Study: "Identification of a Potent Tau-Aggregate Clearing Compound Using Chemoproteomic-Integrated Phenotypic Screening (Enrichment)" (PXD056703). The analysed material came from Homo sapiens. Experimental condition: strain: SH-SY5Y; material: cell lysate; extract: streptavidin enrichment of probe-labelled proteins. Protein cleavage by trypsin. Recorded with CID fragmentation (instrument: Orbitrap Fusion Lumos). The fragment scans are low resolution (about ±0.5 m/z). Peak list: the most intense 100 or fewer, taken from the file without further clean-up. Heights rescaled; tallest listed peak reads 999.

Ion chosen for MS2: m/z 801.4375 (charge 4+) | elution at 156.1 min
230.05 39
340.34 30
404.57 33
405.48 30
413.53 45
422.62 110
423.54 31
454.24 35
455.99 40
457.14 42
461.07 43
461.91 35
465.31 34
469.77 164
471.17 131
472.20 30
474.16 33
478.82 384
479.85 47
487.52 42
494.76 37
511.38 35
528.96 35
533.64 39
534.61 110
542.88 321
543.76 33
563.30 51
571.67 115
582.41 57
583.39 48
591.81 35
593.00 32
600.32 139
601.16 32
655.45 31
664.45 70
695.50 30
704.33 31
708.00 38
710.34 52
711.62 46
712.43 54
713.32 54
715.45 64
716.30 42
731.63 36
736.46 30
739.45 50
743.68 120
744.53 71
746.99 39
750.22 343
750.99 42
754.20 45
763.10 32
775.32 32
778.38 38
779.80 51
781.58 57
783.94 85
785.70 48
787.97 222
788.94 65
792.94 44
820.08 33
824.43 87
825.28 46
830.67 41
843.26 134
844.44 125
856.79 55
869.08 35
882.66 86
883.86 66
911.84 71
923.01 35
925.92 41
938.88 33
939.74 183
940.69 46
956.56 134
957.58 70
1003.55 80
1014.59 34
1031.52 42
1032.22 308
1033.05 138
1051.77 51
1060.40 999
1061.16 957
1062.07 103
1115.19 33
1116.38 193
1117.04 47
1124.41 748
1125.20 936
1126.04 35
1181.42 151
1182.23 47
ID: K(+229.16)LEDQLQGGQLEEVILQAEHELNLAR
Reliability: 65%
Alternative assignments: none in contention
Precursor neutral mass: 3201.721 Da
Annotation: 422.62 [b5++] | 471.17 [b2] | 472.20 [b2 isotope] | 478.82 [b6++] | 542.88 [b7++] | 571.67 [b8++] | 600.32 [b3] | 601.16 [b3 isotope] | 843.26 [b5] | 882.66 [y15++] | 956.56 [b6] | 957.58 [b6 isotope] | 1060.40 [y19++] | 1124.41 [y20++] | 1181.42 [b9-NH3] | 1182.23 [b9-NH3 isotope]